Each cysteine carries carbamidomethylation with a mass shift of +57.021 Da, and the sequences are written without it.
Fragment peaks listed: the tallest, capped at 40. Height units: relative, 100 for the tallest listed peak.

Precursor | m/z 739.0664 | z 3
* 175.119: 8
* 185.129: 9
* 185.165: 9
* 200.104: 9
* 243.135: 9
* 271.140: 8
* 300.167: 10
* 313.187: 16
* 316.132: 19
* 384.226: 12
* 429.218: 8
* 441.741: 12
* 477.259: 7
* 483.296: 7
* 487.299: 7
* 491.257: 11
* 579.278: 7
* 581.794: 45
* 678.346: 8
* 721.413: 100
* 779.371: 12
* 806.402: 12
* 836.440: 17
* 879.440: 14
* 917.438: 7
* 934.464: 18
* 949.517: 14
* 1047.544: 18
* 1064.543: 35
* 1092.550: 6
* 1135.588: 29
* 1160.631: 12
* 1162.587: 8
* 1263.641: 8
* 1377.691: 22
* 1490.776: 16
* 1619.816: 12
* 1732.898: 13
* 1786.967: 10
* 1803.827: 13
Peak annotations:
721.413,y(6)
1064.543,y(9)
1135.588,y(10)
1377.691,y(12)
836.440,y(7)
313.187,b(3)
1490.776,y(13)
949.517,y(8)
1732.898,y(15)
384.226,b(4)
1619.816,y(14)
185.129,b(2)
200.104,int AQ
243.135,int IE
271.140,int AQA
175.119,y(1)
1263.641,y(11)
483.296,b(5)
487.299,y(4)
Sequence: IAQAVIELNQADLDPHQLAR
Estimated probability: 99%
Could also be: none in contention
Mods: none
Formula: C96H159N29O31
Calculated mass: 2214.1757 Da
Precursor error: +0.8 ppm
Intensity explained: 57%
Bonds covered: 15 of 19
Residues whose order the peaks leave open: I1-A2, P15-H16, Q17-A19

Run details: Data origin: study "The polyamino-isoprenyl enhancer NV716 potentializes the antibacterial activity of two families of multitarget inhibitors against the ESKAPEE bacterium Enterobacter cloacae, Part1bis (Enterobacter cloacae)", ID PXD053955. Taxon: Enterobacter cloacae. The sample: strain: ATCC 23355; material: cell lysate; extract: streptavidin enrichment of click-labelled proteins. Enzyme used for proteolysis: trypsin. These spectra were measured on Q Exactive Plus. Fragment peaks have been charge-reduced to 1+ wherever their charge could be determined.